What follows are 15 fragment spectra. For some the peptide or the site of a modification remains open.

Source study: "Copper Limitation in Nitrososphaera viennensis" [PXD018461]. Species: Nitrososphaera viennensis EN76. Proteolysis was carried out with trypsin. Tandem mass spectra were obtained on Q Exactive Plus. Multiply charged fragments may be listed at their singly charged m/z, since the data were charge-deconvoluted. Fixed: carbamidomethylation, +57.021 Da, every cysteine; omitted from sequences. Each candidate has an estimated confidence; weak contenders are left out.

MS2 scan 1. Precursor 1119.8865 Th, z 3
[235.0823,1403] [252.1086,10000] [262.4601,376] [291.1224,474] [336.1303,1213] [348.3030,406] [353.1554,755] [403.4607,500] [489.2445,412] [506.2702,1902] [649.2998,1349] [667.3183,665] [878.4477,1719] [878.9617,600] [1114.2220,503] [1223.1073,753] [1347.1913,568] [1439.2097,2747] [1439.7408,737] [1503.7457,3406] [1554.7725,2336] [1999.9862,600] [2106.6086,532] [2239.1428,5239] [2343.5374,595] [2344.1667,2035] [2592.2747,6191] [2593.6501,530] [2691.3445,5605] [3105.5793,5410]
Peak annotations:
506.2702  y4
878.4477  y13++
2344.1667  y19
1223.1073  y20++ +T
2592.2747  y21 +F
2691.3445  y22 +V
1439.2097  y24++ +SV
252.1086  b2 +NH
353.1554  b3 +T
667.3183  b6 +QSV
489.2445  y4-NH3
235.0823  b2-NH3
336.1303  b3-NH3
649.2998  b6-H2O
1114.2220  precursor-NH3+++
Match: NHTQSVVFTPAAFSDYRVWQFQIEPFSR
Match confidence: 90%
Taxon: Nitrososphaera viennensis

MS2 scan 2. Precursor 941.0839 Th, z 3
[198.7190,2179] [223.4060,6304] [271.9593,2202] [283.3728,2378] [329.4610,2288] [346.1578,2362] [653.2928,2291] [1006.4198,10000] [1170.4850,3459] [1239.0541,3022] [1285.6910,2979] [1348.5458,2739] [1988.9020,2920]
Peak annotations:
1006.4198  y8
346.1578  b3 +CGK
Match: CGKPIDAPSEDPAADKYPACNACWK
Match confidence: 60%

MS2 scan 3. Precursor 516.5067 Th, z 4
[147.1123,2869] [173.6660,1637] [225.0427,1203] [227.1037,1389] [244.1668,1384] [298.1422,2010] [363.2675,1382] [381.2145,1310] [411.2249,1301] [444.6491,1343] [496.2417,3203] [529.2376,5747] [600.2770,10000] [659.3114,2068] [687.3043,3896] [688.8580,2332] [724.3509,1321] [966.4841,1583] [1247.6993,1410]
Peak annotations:
147.1123  y1 +K
381.2145  y3 +FS
496.2417  y4 +D
724.3509  y6 +DL
966.4841  y8 +KN
688.8580  y12++
529.2376  b4
600.2770  b5 +A
687.3043  b6 +S
659.3114  a6
227.1037  internal PE
298.1422  internal PEA
411.2249  internal PEAI
Match: QRDEASPEAIKNDLDFSK
Match confidence: 90%
Taxon: Nitrososphaera viennensis

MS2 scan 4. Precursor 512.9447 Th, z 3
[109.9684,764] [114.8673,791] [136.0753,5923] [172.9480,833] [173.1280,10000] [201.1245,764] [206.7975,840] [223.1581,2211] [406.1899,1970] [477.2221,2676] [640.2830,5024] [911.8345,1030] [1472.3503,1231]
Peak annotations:
406.1899  y3 +ACR
477.2221  y4 +A
640.2830  y5 +Y
201.1245  b2 +SI
173.1280  a2
136.0753  imm Y
Match: SISALVAAALYAACR
Match confidence: 90%
Taxon: Nitrososphaera viennensis

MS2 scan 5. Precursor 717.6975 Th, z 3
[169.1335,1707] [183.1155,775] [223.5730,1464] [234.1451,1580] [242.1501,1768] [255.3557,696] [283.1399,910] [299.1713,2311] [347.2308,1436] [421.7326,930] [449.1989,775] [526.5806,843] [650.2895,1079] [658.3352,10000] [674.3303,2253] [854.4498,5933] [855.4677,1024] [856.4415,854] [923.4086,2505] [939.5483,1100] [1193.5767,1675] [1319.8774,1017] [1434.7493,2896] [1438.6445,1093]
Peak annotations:
234.1451  y2 +SK
347.2308  y3 +L
658.3352  b6
854.4498  b8 +PV
Match: RIAEGMPVLGTCAGM(ox)IMLSK
Match confidence: 40%
Also possible: RIAEGMPVLGTCAGMIM(ox)LSK (prob. 20%)

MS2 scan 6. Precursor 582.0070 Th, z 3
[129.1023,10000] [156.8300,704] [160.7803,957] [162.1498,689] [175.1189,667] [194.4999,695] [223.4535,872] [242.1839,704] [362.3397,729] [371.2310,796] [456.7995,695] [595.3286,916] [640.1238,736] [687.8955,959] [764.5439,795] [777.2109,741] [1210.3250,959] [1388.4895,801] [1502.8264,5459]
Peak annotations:
175.1189  y1 +R
595.3286  y12++
1502.8264  y15 +ELA
242.1839  b2 +LK
371.2310  b3 +E
Match: LKELAAGSVVGTSSLRR
Match confidence: 90%
Taxon: Nitrososphaera viennensis

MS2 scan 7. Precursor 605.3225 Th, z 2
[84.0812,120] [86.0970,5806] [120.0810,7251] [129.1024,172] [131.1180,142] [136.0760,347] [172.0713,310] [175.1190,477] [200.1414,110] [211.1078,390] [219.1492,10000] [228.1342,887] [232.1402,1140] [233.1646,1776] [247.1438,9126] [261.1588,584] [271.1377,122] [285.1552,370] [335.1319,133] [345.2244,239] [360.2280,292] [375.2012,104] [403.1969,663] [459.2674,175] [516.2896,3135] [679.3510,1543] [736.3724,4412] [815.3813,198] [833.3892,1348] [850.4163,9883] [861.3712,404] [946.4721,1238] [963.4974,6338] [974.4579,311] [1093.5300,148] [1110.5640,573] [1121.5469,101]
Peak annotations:
175.1190  y1 +R
232.1402  y2 +G
345.2244  y3 +I
459.2674  y4 +N
516.2896  y5 +G
679.3510  y6 +Y
736.3724  y7 +G
850.4163  y8 +N
963.4974  y9 +I
1110.5640  y10 +F
247.1438  b2 +VF
360.2280  b3 +I
833.3892  y8-NH3
946.4721  y9-NH3
219.1492  a2
172.0713  internal NG
228.1342  internal IN
233.1646  internal FI-CO
261.1588  internal FI
285.1552  internal ING
335.1319  internal NGY
375.2012  internal FIN
86.0970  imm L/I
120.0810  imm F
136.0760  imm Y
Match: VFINGYGNIGR
Match confidence: 99%
Taxon: Nitrososphaera viennensis

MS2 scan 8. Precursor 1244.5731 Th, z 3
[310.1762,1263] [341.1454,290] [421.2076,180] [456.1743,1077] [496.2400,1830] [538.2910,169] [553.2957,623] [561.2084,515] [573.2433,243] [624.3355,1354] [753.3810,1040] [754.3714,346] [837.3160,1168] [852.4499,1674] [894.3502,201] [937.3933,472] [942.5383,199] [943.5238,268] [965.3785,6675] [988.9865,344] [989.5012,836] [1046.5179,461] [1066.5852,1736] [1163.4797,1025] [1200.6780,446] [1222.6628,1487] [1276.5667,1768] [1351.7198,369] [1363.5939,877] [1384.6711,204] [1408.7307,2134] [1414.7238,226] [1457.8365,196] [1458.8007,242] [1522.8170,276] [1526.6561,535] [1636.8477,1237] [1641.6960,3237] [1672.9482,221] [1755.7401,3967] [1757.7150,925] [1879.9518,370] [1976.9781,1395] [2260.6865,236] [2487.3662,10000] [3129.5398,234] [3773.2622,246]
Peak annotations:
310.1762  y2 +YK
496.2400  y4 +GE
624.3355  y5 +K
753.3810  y6 +E
852.4499  y7 +V
1066.5852  y9 +TL
1222.6628  y11 +GV
1351.7198  y12 +E
1408.7307  y13 +G
1636.8477  y15 +DL
1879.9518  y17 +NE
1976.9781  y18 +P
988.9865  y18++
561.2084  b4
837.3160  b6 +FE
894.3502  b7 +G
965.3785  b8 +A
1163.4797  b10 +PT
1276.5667  b11 +L
1363.5939  b12 +S
1526.6561  b13 +Y
1641.6960  b14 +D
1755.7401  b15 +N
421.2076  y3-H2O
573.2433  b10-H2O++
341.1454  internal PNE
456.1743  internal PNED
Match: CERDFEGAPTLSYDNPNEDLGEGVTLVEKGEYK
Match confidence: 99%
Taxon: Nitrososphaera viennensis

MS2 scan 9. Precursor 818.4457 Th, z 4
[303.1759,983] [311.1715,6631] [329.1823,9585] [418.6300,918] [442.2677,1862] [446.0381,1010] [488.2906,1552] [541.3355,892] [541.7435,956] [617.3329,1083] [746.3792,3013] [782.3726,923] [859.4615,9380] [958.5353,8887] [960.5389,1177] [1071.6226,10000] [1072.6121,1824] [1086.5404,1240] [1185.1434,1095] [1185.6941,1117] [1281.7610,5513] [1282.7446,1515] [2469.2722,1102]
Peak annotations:
303.1759  y3 +GAR
488.2906  y5 +GK
617.3329  y6 +E
746.3792  y7 +E
859.4615  y8 +L
958.5353  y9 +V
1071.6226  y10 +L
1281.7610  y12 +PL
329.1823  b3 +LSQ
442.2677  b4 +L
541.3355  b5 +V
311.1715  b3-H2O
Match: LSQLVTDFPEIKEFDINPLLVLEEGKGAR
Match confidence: 90%
Taxon: Nitrososphaera viennensis

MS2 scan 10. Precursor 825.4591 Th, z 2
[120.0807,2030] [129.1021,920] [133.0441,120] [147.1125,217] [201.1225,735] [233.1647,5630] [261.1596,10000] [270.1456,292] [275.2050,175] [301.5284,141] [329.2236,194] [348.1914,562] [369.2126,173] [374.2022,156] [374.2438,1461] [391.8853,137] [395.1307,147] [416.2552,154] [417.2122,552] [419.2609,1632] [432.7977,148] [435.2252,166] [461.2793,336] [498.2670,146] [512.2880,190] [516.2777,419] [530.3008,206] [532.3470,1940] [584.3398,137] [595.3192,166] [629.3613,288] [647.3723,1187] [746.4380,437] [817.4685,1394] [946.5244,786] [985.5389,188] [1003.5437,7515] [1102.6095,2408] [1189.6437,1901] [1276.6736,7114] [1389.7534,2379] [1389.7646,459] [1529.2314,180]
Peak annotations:
147.1125  y1 +K
275.2050  y2 +K
419.2609  y4 +GS
532.3470  y5 +I
746.4380  y7 +VD
817.4685  y8 +A
946.5244  y9 +E
1102.6095  y11 +VG
1189.6437  y12 +S
595.3192  y12++
1276.6736  y13 +S
1389.7534  y14 +I
261.1596  b2 +IF
374.2438  b3 +I
461.2793  b4 +S
647.3723  b6 +SV
1003.5437  b10
129.1021  y1-H2O
530.3008  b5-H2O
629.3613  b6-H2O
985.5389  b10-H2O
233.1647  a2
201.1225  internal IS
348.1914  internal FIS
435.2252  internal FISS
120.0807  imm F
Match: IFISSVGEAVDIGSKK
Match confidence: 99%
Taxon: Nitrososphaera viennensis

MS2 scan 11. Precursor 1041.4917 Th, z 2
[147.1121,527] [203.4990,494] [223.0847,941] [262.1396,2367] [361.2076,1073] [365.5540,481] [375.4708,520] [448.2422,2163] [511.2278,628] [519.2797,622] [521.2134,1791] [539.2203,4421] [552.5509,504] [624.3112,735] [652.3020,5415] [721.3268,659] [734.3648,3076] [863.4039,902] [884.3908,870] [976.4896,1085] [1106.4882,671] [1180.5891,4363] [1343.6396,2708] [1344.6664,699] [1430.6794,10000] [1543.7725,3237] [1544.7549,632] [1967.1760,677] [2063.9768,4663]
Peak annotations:
147.1121  y1 +K
262.1396  y2 +D
361.2076  y3 +V
448.2422  y4 +S
519.2797  y5 +A
734.3648  y7 +TN
863.4039  y8 +E
976.4896  y9 +I
1180.5891  y11 +GF
1343.6396  y12 +Y
1430.6794  y13 +S
1543.7725  y14 +L
539.2203  b5
652.3020  b6 +L
1106.4882  b10
521.2134  b5-H2O
721.3268  b7-H2O
884.3908  b8-H2O
511.2278  a5
624.3112  a6
Match: EGSQHLSYGFIETNASVDK
Match confidence: 99%
Taxon: Nitrososphaera viennensis

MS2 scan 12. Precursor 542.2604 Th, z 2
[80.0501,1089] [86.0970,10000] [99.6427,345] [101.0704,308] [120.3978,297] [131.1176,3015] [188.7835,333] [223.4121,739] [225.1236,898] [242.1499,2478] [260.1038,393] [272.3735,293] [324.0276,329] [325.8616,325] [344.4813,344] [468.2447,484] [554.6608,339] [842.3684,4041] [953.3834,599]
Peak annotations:
468.2447  y4
842.3684  y7 +MQD
242.1499  b2 +LQ
225.1236  b2-NH3
260.1038  internal QM
86.0970  imm L/I
101.0704  imm Q
Match: LQMQDSSFK
Match confidence: 90%
Taxon: Nitrososphaera viennensis

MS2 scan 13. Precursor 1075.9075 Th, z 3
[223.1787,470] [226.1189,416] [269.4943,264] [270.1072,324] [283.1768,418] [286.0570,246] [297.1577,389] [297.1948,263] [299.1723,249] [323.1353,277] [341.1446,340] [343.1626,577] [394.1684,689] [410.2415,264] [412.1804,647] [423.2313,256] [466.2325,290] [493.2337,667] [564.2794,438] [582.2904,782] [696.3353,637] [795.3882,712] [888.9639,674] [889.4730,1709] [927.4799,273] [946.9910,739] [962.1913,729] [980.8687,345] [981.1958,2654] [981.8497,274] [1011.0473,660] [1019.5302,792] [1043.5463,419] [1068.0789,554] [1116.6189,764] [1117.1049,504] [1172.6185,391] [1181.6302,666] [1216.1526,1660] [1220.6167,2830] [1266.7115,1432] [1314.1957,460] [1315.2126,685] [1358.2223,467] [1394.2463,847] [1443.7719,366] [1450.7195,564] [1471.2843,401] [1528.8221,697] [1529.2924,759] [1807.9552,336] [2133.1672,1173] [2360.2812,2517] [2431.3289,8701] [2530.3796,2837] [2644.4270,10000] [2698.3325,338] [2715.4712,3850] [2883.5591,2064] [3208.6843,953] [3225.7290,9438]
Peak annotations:
888.9639  y16++
2133.1672  y19 +LKD
1116.6189  y20++ +V
2360.2812  y21 +Q
2431.3289  y22 +A
1216.1526  y22++
2530.3796  y23 +V
2644.4270  y24 +N
2715.4712  y25 +A
1358.2223  y25++
2883.5591  y27 +PA
980.8687  y28+++ +G
343.1626  b4
582.2904  b7 +PAA
696.3353  b8 +N
795.3882  b9 +V
1314.1957  y24-NH3++
493.2337  b6-H2O
564.2794  b7-H2O
3225.7290  precursor
226.1189  internal GPA
270.1072  internal DGP
297.1577  internal GPAA
299.1723  internal VAQ
341.1446  internal ADGP
Match: VADGPAANVAQVLKDTGAEMLLNYLPVGSRR
Match confidence: 90%
Taxon: Nitrososphaera viennensis

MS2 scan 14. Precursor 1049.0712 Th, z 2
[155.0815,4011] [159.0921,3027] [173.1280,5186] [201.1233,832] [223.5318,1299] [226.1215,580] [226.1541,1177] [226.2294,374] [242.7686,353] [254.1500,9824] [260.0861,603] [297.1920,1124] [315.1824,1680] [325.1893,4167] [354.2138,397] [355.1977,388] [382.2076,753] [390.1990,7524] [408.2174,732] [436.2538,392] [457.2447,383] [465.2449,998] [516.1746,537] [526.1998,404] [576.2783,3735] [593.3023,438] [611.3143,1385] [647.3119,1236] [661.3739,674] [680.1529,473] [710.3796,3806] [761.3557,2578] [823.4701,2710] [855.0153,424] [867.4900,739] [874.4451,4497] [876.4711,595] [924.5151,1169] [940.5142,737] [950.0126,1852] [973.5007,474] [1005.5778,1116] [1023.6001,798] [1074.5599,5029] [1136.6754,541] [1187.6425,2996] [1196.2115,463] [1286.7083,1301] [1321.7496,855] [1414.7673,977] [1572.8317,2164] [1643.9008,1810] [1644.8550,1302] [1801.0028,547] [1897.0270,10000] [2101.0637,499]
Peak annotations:
390.1990  y4
576.2783  y5 +W
647.3119  y6 +A
761.3557  y7 +N
874.4451  y8 +L
973.5007  y9 +V
1074.5599  y10 +T
1187.6425  y11 +I
1286.7083  y12 +V
1414.7673  y13 +Q
1572.8317  y15 +GT
1643.9008  y16 +A
1897.0270  y19 +PGV
201.1233  b2 +TV
355.1977  b4 +PG
940.5142  y19-NH3++
436.2538  b5-H2O
1005.5778  b11-H2O
173.1280  a2
155.0815  internal PG
254.1500  internal VPG
315.1824  internal WK
325.1893  internal PGVA
382.2076  internal PGVAG
159.0921  imm W
Match: TVPGVAGTQVITVLNAWKDGA
Match confidence: 99%
Taxon: Nitrososphaera viennensis

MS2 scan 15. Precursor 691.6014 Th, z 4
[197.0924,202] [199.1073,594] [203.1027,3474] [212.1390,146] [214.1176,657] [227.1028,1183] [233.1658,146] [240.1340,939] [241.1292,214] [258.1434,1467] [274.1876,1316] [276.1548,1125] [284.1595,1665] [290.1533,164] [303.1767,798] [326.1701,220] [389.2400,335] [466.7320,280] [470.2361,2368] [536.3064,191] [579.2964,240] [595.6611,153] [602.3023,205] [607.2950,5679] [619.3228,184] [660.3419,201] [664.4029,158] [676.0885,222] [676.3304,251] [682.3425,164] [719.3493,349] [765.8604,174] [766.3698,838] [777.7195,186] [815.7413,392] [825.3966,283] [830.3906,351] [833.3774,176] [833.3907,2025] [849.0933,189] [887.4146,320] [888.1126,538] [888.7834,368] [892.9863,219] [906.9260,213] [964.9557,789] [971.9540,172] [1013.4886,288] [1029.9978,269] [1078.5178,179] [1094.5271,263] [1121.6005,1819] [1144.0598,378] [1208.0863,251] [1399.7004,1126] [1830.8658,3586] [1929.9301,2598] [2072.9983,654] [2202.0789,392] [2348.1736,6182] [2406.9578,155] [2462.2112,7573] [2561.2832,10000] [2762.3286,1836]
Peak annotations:
276.1548  y2 +EK
389.2400  y3 +I
536.3064  y4 +F
664.4029  y5 +K
892.9863  y14++
595.6611  y14+++
2348.1736  y19
2462.2112  y20 +N
2561.2832  y21 +V
888.1126  y22+++ +T
203.1027  b2 +TT
258.1434  y2-H2O
284.1595  b3-H2O
199.1073  internal PE-CO
214.1176  internal VN
227.1028  internal PE
Match: TTVNPMGYDRDRPEQLPEKFIEK
Match confidence: 90%
Taxon: Nitrososphaera viennensis